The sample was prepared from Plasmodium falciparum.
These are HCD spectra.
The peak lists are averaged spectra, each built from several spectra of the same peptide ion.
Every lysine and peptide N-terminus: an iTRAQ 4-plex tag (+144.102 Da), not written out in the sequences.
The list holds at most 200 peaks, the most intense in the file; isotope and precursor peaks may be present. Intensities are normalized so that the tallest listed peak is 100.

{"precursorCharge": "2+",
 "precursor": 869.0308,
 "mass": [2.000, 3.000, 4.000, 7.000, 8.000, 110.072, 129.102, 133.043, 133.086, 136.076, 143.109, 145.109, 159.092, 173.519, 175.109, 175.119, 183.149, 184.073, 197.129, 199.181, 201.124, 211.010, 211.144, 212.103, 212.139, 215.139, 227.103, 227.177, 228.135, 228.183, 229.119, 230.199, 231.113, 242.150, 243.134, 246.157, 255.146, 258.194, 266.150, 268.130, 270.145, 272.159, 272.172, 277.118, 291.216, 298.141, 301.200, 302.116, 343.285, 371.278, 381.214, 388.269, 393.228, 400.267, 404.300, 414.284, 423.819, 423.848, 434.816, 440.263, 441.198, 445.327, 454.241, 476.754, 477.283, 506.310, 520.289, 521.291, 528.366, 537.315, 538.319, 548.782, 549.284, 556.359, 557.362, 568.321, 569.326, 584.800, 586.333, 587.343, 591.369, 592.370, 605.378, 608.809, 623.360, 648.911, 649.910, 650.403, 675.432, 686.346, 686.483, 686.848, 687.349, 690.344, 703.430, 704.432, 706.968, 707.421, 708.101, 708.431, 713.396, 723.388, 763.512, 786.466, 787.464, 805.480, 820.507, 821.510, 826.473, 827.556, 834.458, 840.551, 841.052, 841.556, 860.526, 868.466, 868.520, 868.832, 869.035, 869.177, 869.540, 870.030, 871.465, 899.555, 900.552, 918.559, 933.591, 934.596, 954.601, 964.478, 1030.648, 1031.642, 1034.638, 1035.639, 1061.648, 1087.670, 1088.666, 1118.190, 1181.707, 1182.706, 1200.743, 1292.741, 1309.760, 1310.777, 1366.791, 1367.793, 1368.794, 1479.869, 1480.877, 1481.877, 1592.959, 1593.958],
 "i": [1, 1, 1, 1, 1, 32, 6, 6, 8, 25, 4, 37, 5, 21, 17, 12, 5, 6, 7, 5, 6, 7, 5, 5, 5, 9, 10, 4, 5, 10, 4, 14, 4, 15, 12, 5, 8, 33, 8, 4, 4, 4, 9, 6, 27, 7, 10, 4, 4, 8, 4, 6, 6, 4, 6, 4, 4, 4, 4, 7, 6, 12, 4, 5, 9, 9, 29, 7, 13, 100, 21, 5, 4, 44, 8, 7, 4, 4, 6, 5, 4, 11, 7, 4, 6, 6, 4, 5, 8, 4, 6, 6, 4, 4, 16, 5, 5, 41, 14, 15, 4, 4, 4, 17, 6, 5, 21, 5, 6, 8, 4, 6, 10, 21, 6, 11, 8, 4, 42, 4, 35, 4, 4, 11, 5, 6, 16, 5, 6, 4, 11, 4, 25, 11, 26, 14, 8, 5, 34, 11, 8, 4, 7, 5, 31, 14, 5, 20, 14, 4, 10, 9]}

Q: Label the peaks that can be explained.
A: 175.12 (y1), 272.17 (y2), 440.26 (y4), 537.32 (y5), 650.40 (y6), 707.42 (y7), 820.51 (y8), 933.59 (y9), 1034.64 (y10), 1181.71 (y11), 1309.76 (y12), 1366.79 (y13), 1479.87 (y14), 258.19 (b1), 371.28 (b2), 556.36 (b4), 703.43 (b5), 1030.65 (b8), 1087.67 (b9), 1200.74 (b10), 255.15 (y2-NH3), 520.29 (y5-NH3), 1292.74 (y12-NH3), 786.47 (b6-H2O), 899.56 (b7-H2O), 230.20 (a1), 343.29 (a2), 528.37 (a4), 675.43 (a5), 860.53 (p-NH3^2), 869.04 (p^2), 183.15 (int(IP-CO)), 197.13 (int(TL-H2O)), 199.18 (int(LI-CO)), 211.14 (int(IP)), 215.14 (int(TL)), 227.18 (int(LI)), 266.15 (int(PPA)), 145.11 (tag ion), 521.29 (y5-NH3+i), 538.32 (y5+i), 557.36 (b4+i), 704.43 (b5+i), 708.43 (y7+i), 787.46 (b6-H2O+i), 821.51 (y8+i), 869.54 (p^2+i), 870.03 (p^2+2i), 900.55 (b7-H2O+i), 934.60 (y9+i), 1031.64 (b8+i), 1035.64 (y10+i), 1088.67 (b9+i), 1182.71 (y11+i), 1310.78 (y12+i), 1367.79 (y13+i), 1368.79 (y13+2i), 1480.88 (y14+i), 1481.88 (y14+2i)

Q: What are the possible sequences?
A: LLGQFTLIGIPPAPR
Assignment confidence: 0.99

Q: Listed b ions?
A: b1, b2, b4, b5, b8, b9 and b10.

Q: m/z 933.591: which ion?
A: Identity of m/z 933.591: y9 - the last 9 residues (LIGIPPAPR), charge 1+.